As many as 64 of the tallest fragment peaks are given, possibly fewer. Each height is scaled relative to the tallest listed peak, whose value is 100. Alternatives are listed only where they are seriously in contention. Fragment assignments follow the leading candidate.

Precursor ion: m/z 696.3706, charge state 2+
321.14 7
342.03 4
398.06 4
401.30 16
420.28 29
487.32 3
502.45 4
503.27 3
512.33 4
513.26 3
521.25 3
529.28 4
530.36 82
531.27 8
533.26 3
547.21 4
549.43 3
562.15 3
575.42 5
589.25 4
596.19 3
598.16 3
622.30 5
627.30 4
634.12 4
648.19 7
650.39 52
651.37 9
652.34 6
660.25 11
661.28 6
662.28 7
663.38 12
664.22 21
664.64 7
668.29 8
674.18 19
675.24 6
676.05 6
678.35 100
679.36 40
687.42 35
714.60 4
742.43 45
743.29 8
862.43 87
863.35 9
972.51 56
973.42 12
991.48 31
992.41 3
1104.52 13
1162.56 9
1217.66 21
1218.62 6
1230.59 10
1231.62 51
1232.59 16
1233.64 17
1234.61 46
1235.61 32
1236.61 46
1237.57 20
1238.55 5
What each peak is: [(401.30, "y3+ +LLR"), (530.36, "y4+ +E"), (742.43, "y6+ +PD"), (972.51, "y8+ +TE"), (420.28, "b1+ +(tmtpro)-D"), (521.25, "b2+ +T"), (650.39, "b3+ +E"), (862.43, "b5+ +PD"), (991.48, "b6+ +E"), (1104.52, "b7+ +L"), (1217.66, "b8+ +L"), (512.33, "y4-H2O+"), (627.30, "y5-H2O+"), (622.30, "a3+"), (687.42, "precursor-H2O++"), (531.27, "y4+ 13C"), (651.37, "b3+ 13C"), (743.29, "y6+ 13C"), (863.35, "b5+ 13C"), (992.41, "b6+ 13C"), (1218.62, "b8+ 13C")]
Best hit: (tmtpro)-DTEPDELLR (99%)
Modifications: a TMTpro tag on the N-terminus; Molecular formula: C53[13C]7H99N13[15N]2O22; Bond coverage: 7 of 8; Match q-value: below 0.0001; Order not shown by the fragments: P4-D5

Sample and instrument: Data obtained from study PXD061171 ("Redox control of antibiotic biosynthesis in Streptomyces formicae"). The biological material was derived from Streptomyces formicae. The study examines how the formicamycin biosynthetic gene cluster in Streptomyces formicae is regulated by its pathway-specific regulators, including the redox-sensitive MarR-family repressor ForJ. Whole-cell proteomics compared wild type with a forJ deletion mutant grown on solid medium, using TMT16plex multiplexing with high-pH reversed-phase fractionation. Conditions of this sample: material: whole-cell biomass; medium: SFM agar; time: 5 days growth. The proteins were cleaved with trypsin. Precursors were fragmented using CID; instrument: Orbitrap Eclipse. Fragments were measured at unit resolution, so match them within 0.5 m/z.